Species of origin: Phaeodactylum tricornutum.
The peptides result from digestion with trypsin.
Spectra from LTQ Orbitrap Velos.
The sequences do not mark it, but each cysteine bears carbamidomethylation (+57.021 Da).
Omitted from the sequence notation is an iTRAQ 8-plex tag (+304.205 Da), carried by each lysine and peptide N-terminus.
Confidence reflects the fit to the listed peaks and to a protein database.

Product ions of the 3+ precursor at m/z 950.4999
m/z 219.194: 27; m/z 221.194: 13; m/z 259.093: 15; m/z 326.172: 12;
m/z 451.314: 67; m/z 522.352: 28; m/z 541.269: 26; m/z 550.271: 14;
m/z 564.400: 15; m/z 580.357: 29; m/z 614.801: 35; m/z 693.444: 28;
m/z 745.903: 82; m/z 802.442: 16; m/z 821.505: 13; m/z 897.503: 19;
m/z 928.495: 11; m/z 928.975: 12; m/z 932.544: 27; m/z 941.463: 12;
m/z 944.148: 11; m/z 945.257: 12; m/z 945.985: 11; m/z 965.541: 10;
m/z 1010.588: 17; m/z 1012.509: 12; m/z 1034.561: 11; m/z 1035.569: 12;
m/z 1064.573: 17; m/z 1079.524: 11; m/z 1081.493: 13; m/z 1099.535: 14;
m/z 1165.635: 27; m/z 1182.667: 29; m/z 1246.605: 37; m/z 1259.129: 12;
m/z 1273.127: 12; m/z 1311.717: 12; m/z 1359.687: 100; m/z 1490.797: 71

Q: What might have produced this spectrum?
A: LTQ[+0.9840]GCFSFLPDLTDQQIEK, probable

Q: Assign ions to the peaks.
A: int. LPD 326.172, y1 451.314, y2 580.357, y3 693.444, y10++ 745.903, y11++ 802.442, y4 821.505, y5-NH3 932.544, b6 1012.509, b7 1099.535, y7 1165.635, b8 1246.605, b9 1359.687, y10 1490.797

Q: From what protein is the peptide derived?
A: Multifunctional fusion protein (rbcS, Q9TK51), residues 3 to 21.